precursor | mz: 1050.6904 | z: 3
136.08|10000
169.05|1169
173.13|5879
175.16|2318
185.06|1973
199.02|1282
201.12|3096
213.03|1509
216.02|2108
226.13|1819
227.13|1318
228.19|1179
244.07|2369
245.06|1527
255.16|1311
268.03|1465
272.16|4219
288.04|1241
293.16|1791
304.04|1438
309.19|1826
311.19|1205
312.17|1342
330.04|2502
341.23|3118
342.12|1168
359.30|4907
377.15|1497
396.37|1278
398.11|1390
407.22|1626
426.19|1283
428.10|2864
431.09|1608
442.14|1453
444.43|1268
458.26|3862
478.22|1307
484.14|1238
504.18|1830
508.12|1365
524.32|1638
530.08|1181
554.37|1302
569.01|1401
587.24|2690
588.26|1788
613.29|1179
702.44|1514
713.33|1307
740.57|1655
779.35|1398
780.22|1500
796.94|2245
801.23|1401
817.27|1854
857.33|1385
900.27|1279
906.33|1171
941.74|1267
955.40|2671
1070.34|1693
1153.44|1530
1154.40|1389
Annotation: none made
Peptide: none found
Precursor neutral mass: 3149.049 Da

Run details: The biological material was derived from Mus musculus. Measured on Orbitrap Fusion Lumos. Fragment masses are of low resolution, good to about 0.5 m/z.